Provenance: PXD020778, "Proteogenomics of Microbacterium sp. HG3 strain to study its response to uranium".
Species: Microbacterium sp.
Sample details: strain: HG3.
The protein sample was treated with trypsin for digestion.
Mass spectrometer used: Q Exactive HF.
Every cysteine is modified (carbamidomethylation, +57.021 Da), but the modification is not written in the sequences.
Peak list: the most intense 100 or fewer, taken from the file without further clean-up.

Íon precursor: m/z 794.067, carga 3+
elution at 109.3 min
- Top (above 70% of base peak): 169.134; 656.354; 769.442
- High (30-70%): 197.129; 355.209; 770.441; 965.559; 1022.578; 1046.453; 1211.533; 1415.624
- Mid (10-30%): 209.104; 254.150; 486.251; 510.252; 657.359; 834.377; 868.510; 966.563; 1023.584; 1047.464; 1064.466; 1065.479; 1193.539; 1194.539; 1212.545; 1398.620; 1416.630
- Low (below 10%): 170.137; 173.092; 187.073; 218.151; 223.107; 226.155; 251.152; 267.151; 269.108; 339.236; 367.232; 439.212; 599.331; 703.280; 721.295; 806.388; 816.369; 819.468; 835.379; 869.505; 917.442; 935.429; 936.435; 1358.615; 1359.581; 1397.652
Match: EGSYFHLTEFFGPVLGIMHAK
Posterior probability: 0.99
Close rivals: none found
PTMs: none | Formula: C113H162N26O29S | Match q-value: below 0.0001 | Observed mass: 2379.179 Da | Residues the ladder does not order: E1-G2, S3-H6, A20-K21
Labelled peaks: 169.134 (internal PV-CO); 170.137 (internal PV-CO M+1); 187.073 (b_2); 197.129 (internal PV); 209.104 (internal HA); 218.151 (y_2); 251.152 (internal HL); 254.150 (internal GPV); 269.108 (internal MH); 355.209 (y_3); 367.232 (internal GPVL); 439.212 (internal GIMH); 486.251 (y_4); 599.331 (y_5); 656.354 (y_6); 657.359 (y_6 M+1); 703.280 (b_6-H2O); 721.295 (b_6); 769.442 (y_7); 770.441 (y_7 M+1); 806.388 (b_14++); 816.369 (b_7-H2O); 834.377 (b_7); 835.379 (b_7 M+1); 868.510 (y_8); 935.429 (b_8); 936.435 (b_8 M+1); 965.559 (y_9); 966.563 (y_9 M+1); 1022.578 (y_10); 1023.584 (y_10 M+1); 1046.453 (b_9-H2O); 1047.464 (b_9-H2O M+1); 1064.466 (b_9); 1065.479 (b_9 M+1); 1193.539 (b_10-H2O); 1194.539 (b_10-H2O M+1); 1211.533 (b_10); 1212.545 (b_10 M+1); 1358.615 (b_11); 1415.624 (b_12); 1416.630 (b_12 M+1)